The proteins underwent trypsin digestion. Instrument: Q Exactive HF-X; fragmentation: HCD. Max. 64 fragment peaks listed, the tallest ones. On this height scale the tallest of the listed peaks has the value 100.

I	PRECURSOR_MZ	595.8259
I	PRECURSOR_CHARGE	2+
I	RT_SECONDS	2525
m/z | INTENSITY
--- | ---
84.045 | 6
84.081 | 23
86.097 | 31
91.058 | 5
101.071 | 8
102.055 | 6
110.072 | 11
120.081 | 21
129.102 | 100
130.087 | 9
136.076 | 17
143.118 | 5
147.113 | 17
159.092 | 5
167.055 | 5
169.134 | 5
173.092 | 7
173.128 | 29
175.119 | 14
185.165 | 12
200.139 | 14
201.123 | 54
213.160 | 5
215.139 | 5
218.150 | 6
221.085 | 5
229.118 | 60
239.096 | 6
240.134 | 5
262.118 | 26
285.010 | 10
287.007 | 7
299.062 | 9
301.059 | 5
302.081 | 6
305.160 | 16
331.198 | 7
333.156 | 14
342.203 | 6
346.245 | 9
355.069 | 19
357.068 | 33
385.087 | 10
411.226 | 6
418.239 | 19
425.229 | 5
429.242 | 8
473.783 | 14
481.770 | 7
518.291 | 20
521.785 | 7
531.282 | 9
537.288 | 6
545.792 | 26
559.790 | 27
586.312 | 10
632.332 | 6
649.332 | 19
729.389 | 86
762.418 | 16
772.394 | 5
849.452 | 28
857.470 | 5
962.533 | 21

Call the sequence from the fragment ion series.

The precursor sits at m/z 595.8259 with charge 2+, so the neutral mass is 1189.637 Da.

Stepping through the y ions from the C-terminus, beginning from water plus a proton (19.018):
y1 147.113: +128.095 = K
y2 218.150: +71.037 = A
y3 346.245: +128.095 = K
y5 518.291: +172.046 = a gap, perhaps D + G
y6 649.332: +131.041 = M
y7 762.418: +113.086 = L/I
y8 849.452: +87.034 = S
y9 962.533: +113.081 = L/I
Remaining mass between the last y ion and MH+: 228.11 = a gap, perhaps D + L/I, or E + V, or M + P

Here is the b series, read from the N-terminus and starting from a proton (1.007):
b2 229.118: +228.111 = a gap, perhaps D + L/I, or E + V, or M + P
b3 342.203: +113.085 = L/I

What the steps support is <gap 228.111>LSLM<gap 172.046>KAK; they leave the rest open. L is written for L/I.

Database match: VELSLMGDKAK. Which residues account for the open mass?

Gap 228.111 -> VE (228.111)
Gap 172.046 -> GD (172.048)
The peptide's calculated mass is 1189.638 Da.

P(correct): 99%
Explained peaks: 147.113 is y1 | 218.150 is y2 | 346.245 is y3 | 518.291 is y5 | 649.332 is y6 | 762.418 is y7 | 849.452 is y8 | 425.229 is y8²⁺ | 962.533 is y9 | 481.770 is y9²⁺ | 229.118 is b2 | 342.203 is b3 | 129.102 is y1-H2O | 130.087 is y1-NH3 | 200.139 is y2-H2O | 537.288 is y10-H2O²⁺ | 411.226 is b4-H2O | 201.123 is a2 | 84.045 is imm. E-H2O | 84.081 is imm. K-NH3 | 86.097 is imm. L/I | 102.055 is imm. E